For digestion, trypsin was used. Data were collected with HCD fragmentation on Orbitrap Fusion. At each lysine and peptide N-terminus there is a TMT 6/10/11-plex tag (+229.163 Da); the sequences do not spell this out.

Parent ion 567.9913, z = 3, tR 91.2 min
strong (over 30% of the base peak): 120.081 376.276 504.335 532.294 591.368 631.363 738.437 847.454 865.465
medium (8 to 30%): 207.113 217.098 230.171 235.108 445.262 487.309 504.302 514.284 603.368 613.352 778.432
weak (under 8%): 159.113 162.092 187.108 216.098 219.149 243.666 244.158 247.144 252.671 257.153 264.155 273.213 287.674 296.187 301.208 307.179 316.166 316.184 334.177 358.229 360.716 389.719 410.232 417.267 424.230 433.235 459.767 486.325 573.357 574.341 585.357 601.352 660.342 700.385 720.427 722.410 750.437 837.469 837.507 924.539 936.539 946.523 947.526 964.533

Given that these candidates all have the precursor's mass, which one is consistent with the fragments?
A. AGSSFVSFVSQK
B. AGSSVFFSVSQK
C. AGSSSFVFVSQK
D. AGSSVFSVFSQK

AGSSVFSVFSQK (D). A count of matched b and y ions gives 13 for A, 12 for B, 11 for C and 16 for D.

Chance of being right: 99%
Ions assigned: 631.363 b5, 591.368 y3, 120.081 Imm-F, 532.294 b4, 376.276 y1, 738.437 y4, 847.454 b7-H2O, 504.335 y2, 865.465 b7, 778.432 b6, 230.171 intact tag, 603.368 a5, 217.098 internal FS-H2O, 514.284 b4-H2O, 487.309 y2-NH3, 445.262 b3, 613.352 b5-H2O, 235.108 internal FS, 207.113 internal FS-CO, 504.302 a4, 964.533 b8, 947.526 b8-H2O 13C, 837.469 a7, 946.523 b8-H2O, 159.113 internal SV-CO, 750.437 a6, 720.427 y4-H2O, 573.357 y3-H2O, 244.158 y2-NH3++, 301.208 b1, 574.341 y3-NH3, 316.166 internal SVF-H2O, 219.149 internal VF-CO, 924.539 y6, 837.507 y5, 486.325 y2-H2O, 358.229 b2, 936.539 a8, 187.108 internal SV, 216.098 internal SQ, 287.674 y3-NH3++, 296.187 y3++, 360.716 y4-H2O++, 252.671 y2++, 417.267 a3, 273.213 a1, 247.144 internal VF, 334.177 internal SVF